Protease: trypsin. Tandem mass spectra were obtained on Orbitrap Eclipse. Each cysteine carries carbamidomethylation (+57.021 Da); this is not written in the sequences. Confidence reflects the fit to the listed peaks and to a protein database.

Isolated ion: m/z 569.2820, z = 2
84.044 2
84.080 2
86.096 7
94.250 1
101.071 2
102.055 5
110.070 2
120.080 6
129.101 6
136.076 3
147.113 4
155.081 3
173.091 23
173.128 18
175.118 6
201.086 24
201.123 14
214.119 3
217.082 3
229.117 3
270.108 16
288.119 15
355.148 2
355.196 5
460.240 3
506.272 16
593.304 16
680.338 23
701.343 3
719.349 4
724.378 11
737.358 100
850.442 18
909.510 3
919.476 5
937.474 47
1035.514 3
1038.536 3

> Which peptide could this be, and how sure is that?
AESLGSSPFSR - 0.99

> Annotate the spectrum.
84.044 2 immonium E-H2O
84.080 2 unassigned
86.096 7 immonium L/I
94.250 1 unassigned
101.071 2 unassigned
102.055 5 immonium E
110.070 2 unassigned
120.080 6 immonium F
129.101 6 unassigned
136.076 3 unassigned
147.113 4 unassigned
155.081 3 unassigned
173.091 23 a2+
173.128 18 SL-CO internal
175.118 6 y1+
201.086 24 b2+
201.123 14 SL internal
214.119 3 unassigned
217.082 3 ES internal
229.117 3 unassigned
270.108 16 b3-H2O+
288.119 15 b3+
355.148 2 unassigned
355.196 5 unassigned
460.240 3 y9-H2O++
506.272 16 y4+
593.304 16 y5+
680.338 23 y6+
701.343 3 unassigned
719.349 4 y7-H2O+
724.378 11 unassigned
737.358 100 y7+
850.442 18 y8+
909.510 3 unassigned
919.476 5 unassigned
937.474 47 y9+
1035.514 3 unassigned
1038.536 3 unassigned

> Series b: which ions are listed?
b2 and b3.

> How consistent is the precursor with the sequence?
theoretical_mz=569.2804; error=+2.9 ppm.